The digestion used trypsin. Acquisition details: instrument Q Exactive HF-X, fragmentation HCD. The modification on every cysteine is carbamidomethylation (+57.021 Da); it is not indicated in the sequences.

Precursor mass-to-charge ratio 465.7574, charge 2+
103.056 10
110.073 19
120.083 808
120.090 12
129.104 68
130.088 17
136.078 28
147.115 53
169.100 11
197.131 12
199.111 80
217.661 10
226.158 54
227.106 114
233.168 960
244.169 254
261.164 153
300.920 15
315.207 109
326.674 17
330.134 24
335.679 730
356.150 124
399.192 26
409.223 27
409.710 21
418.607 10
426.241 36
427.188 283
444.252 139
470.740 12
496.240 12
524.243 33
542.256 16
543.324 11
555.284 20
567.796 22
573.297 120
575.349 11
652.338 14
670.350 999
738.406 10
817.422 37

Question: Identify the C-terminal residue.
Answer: Residue: lysine (K).

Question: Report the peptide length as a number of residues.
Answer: Residue count: 8.

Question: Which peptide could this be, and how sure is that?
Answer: LFPEEAPK
P(correct): 99%

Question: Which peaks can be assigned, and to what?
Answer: 120.08 -> imm F; 129.10 -> y1-H2O; 130.09 -> y1-NH3; 147.12 -> y1; 169.10 -> int. AP; 199.11 -> int. PE-CO; 226.16 -> y2-H2O; 227.11 -> int. PE; 233.17 -> a2; 244.17 -> y2; 261.16 -> b2; 315.21 -> y3; 326.67 -> y6-H2O++; 330.13 -> int. EEA; 335.68 -> y6++; 356.15 -> int. PEE; 426.24 -> y4-H2O; 427.19 -> int. PEEA; 444.25 -> y4; 524.24 -> int. PEEAP; 555.28 -> y5-H2O; 573.30 -> y5; 652.34 -> y6-H2O; 670.35 -> y6; 817.42 -> y7

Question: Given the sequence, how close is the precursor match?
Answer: The calculated value is m/z 465.7502, and the resulting error is +15.5 ppm.

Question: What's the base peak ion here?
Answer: mz=670.350; ion=y6; description=the last 6 residues (PEEAPK), charge 1+

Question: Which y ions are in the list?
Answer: y1, y2, y3, y4, y5, y6 and y7.

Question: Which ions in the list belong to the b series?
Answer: b2.